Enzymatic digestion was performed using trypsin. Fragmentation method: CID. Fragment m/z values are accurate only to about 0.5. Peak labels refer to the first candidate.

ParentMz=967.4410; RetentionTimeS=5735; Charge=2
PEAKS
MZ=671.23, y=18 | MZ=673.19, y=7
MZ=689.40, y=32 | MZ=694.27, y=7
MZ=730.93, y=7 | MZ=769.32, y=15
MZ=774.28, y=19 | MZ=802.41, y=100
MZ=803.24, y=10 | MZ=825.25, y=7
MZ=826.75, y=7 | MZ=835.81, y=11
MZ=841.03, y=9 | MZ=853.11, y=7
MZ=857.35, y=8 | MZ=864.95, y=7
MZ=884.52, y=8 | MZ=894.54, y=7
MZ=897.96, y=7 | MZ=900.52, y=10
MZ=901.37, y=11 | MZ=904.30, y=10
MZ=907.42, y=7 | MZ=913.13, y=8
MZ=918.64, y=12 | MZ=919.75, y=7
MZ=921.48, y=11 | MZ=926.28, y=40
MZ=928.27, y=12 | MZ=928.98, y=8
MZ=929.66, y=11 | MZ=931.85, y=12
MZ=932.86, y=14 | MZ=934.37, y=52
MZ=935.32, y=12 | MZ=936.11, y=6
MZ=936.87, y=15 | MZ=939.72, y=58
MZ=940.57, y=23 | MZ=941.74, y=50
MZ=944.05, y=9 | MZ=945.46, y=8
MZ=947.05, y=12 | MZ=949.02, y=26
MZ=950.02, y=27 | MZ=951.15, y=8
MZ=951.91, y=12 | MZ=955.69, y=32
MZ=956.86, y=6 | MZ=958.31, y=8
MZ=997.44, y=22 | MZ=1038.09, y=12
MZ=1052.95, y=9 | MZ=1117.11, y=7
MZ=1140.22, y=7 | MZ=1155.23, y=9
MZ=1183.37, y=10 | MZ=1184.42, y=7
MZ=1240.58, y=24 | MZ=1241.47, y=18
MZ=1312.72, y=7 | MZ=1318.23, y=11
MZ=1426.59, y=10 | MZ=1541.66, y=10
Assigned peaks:
y6: 769.32
y8 +DI: 997.44
y9 +W: 1183.37
y10 +G: 1240.58
y11 +W: 1426.59
y12 +D: 1541.66
b5: 694.27
b10: 1312.72
parent-H2O++: 958.31
y9 M+1: 1184.42
y10 M+1: 1241.47
Best match: TYQDWGWDIFQAFEK
Confidence: 90%
Modifications: none
Error: -0.4 ppm
Intensity explained: 14%
Precursor neutral mass: 1932.867 Da